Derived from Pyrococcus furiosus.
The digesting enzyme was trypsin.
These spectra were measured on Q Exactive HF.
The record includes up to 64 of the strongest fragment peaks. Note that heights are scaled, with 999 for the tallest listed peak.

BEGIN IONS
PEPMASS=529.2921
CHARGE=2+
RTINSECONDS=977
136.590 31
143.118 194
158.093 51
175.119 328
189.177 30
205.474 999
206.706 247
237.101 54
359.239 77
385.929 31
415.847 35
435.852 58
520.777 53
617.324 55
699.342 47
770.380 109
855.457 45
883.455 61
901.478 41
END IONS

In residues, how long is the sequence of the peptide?
It has 9 residues.

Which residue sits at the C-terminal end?
R = arginine.

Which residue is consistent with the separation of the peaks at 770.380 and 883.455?
A residue mass of 113.084, that of leucine or isoleucine (L/I), matches the observed gap of 113.075.

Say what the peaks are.
175.12 -> y1 +R, 359.24 -> y3 +AL, 617.32 -> y5 +EE, 699.34 -> b6, 770.38 -> b7 +A, 883.46 -> b8 +L, 158.09 -> y1-17, 143.12 -> a2, 520.78 -> precursor-17^2

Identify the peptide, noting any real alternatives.
GLNREEALR [0.98]

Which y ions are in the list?
y1, y3 and y5.

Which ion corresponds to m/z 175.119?
m/z 175.119: y1, the last residue (R), charge 1+.

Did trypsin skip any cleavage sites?
1, located after R4.